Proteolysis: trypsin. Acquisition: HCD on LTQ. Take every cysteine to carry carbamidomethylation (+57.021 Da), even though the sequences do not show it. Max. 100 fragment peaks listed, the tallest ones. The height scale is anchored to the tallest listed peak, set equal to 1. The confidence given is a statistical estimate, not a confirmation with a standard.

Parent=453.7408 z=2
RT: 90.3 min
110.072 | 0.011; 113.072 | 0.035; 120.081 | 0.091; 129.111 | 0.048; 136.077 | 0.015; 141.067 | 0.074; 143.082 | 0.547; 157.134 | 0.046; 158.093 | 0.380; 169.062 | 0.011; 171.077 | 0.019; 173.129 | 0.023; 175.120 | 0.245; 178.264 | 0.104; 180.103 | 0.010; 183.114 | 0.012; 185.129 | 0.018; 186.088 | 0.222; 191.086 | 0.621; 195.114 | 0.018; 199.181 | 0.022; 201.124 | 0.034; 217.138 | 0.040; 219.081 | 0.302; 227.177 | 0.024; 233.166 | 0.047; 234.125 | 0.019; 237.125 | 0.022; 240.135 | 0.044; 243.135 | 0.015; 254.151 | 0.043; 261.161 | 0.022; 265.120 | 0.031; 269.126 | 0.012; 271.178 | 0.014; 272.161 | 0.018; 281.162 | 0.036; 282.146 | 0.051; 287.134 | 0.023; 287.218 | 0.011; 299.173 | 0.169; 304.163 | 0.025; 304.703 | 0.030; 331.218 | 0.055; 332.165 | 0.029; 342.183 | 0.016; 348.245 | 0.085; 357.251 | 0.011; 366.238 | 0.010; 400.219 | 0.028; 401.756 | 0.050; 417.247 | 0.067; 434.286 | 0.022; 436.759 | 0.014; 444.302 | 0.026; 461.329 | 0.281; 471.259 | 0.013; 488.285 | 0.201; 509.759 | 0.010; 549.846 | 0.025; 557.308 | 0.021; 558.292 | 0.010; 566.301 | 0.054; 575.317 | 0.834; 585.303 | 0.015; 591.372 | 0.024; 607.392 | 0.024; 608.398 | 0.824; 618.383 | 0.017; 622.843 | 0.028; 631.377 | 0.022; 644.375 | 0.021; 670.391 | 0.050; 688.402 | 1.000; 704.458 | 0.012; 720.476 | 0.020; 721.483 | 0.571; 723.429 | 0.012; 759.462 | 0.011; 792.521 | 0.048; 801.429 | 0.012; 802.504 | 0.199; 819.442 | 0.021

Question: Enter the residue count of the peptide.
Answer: A total of 8 residues.

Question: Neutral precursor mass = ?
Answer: Using (m/z − 1.00728) × 2, the mass is 905.467 Da.

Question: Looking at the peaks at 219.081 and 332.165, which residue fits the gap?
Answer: Observed difference: 113.084. Matching residue: leucine or isoleucine (L/I). Residue mass: 113.084.

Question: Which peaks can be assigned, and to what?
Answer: 157.134: internal AL-CO, 158.093: y_1-NH3, 173.129: internal LS-CO, 175.120: y_1, 183.114: internal LS-H2O, 185.129: internal AL, 191.086: a_2, 201.124: internal LS, 219.081: b_2, 243.135: internal LE, 254.151: internal LSA-H2O, 272.161: internal LSA, 287.134: y_2-NH3, 304.163: y_2, 332.165: b_3, 400.219: y_3-NH3, 417.247: y_3, 471.259: y_4-NH3, 488.285: y_4, 557.308: y_5-H2O, 558.292: y_5-NH3, 575.317: y_5, 670.391: y_6-H2O, 688.402: y_6, 801.429: y_7-H2O, 819.442: y_7

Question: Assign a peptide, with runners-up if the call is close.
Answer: {"SMLSALER": "secure, 98%"}